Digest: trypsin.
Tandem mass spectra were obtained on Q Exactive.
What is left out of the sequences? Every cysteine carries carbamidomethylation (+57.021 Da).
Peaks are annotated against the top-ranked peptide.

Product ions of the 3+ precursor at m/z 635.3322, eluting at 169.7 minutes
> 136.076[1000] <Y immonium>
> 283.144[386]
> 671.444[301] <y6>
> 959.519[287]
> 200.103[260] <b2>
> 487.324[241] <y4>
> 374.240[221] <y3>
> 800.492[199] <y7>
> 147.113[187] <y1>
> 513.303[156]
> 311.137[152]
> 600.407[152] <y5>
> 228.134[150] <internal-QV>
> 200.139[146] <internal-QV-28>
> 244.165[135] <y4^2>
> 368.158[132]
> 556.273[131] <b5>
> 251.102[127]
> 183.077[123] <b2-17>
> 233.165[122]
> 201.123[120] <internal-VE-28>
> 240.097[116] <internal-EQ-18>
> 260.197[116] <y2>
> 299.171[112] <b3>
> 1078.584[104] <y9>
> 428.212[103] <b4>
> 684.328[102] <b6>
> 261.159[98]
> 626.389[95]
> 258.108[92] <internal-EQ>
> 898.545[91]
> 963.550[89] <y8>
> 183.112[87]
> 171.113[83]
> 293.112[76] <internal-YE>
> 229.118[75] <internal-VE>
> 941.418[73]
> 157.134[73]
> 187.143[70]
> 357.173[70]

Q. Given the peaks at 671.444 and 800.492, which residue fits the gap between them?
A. A residue mass of 129.043, that of glutamate (E), matches the observed gap of 129.048.

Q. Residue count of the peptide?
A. 17 residues.

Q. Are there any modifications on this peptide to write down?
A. None to report.

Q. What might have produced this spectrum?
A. AQVEQQAADYEALLNLK
Confidence: almost certain, 99%
Further peaks fit a co-eluting peptide: YFGFELPATPK (2+), giving 311.137 (b2), 368.158 (b3), 513.303 (y5), 626.389 (y6), 959.519 (y9)